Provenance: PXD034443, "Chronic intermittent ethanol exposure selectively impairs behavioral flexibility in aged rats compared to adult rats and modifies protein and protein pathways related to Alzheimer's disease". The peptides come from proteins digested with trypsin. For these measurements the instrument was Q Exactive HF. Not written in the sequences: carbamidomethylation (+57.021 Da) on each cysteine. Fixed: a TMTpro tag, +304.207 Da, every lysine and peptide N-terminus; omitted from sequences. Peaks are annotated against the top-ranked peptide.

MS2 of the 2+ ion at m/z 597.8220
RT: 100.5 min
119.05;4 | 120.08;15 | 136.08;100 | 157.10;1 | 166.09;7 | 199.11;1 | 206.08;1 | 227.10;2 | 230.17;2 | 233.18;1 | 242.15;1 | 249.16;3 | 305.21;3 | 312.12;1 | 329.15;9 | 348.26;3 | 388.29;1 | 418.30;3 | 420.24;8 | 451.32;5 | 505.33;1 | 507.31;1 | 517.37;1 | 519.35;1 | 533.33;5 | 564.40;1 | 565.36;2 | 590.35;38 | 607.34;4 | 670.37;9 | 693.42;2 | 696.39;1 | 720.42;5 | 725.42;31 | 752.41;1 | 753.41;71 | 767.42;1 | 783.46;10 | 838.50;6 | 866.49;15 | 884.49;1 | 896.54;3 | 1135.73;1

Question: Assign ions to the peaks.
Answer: {"166.09": "y(1)", "329.15": "y(2)", "420.24": "b(1)", "533.33": "b(2)", "590.35": "b(3)", "753.41": "b(4)", "866.49": "b(5)", "505.33": "a(2)", "725.42": "a(4)", "838.50": "a(5)", "120.08": "imm(F)", "136.08": "imm(Y)", "305.21": "tag ion"}

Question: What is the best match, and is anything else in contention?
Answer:
* DLGYIYF (0.98)

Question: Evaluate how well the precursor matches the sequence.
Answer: m/z calculated: 597.8219. Resulting error: +0.1 ppm.

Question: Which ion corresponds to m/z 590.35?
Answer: That peak, m/z 590.35, is b(3): the first 3 residues (DLG), charge 1+.

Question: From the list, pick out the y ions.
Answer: y1 and y2.